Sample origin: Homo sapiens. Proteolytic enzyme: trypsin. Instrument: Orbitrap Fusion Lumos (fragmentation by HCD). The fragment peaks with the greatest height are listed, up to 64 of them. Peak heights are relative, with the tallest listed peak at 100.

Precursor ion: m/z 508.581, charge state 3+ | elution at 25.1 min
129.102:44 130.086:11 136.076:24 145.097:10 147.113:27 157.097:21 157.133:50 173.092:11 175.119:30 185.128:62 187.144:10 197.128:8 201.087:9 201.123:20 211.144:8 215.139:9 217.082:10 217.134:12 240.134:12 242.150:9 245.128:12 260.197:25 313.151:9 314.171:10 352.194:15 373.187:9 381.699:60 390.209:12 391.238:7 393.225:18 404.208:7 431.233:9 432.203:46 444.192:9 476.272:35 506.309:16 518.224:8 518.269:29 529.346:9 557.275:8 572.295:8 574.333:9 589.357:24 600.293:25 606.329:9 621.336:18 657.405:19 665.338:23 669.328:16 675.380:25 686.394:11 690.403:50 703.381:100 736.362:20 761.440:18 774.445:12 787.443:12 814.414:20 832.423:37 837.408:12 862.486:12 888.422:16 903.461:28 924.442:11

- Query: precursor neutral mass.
  The neutral mass is 1522.721 Da, from (m/z − 1.00728) × 3.

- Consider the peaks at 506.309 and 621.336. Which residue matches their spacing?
  That is a gap of 115.027, so it matches aspartate (D) (residue mass 115.027).

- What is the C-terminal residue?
  R = arginine.

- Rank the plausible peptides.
  1) RGM(+15.99)APASTDDLFAR - confident

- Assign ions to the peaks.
  175.119 is y1 +R | 393.225 is y3 +FA | 506.309 is y4 +L | 621.336 is y5 +D | 736.362 is y6 +D | 837.408 is y7 +T | 924.442 is y8 +S | 432.203 is b4 | 600.293 is b6 +PA | 404.208 is a4 | 572.295 is a6

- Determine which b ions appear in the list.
  b4 and b6.